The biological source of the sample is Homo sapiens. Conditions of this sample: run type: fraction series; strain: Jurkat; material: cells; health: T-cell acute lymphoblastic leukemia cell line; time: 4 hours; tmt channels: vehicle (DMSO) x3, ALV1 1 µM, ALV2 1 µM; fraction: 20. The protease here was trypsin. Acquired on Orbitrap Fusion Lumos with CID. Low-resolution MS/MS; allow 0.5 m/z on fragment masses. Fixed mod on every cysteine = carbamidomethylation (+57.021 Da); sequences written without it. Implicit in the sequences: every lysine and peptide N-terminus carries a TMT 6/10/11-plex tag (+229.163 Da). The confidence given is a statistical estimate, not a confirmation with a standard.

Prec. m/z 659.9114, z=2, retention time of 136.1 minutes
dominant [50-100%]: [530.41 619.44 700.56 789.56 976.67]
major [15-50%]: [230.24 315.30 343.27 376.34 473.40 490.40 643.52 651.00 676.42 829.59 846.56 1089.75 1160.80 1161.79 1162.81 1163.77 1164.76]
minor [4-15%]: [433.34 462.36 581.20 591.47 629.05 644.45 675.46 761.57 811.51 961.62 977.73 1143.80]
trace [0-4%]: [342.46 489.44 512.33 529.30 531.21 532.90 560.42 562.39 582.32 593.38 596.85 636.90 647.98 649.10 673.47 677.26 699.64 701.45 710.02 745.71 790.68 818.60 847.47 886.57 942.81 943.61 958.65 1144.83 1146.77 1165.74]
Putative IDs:
- IFEGLGPK - very strong, 99%
Elemental formula: C57[13C]8H105N11[15N]2O15
Calculated mass: 1317.8062 Da
Precursor mass error: +1.5 ppm
Explained intensity: 70%
Protein match: Nuclear receptor corepressor 1 (NCOR1, O75376)
Taxon: Homo sapiens
Observed mass: 1317.808 Da
Residues whose order the peaks leave open: none
Annotated peaks:
y(1) 376.34
y(2) 473.40
y(3) 530.41
y(4) 643.52
y(5) 700.56
y(6) 829.59
y(7) 976.67
b(1) 343.27
b(2) 490.40
b(3) 619.44
b(4) 676.42
b(5) 789.56
b(6) 846.56
b(7) 943.61
y(3)-18 512.33
y(6)-18 811.51
y(7)-18 958.65
a(1) 315.30
a(2) 462.36
a(3) 591.47
a(5) 761.57
a(6) 818.60
parent-18^2+ 651.00
y(3) 13C 531.21
b(4) 13C 677.26
y(5) 13C 701.45
b(5) 13C 790.68
b(6) 13C 847.47
y(7) 13C 977.73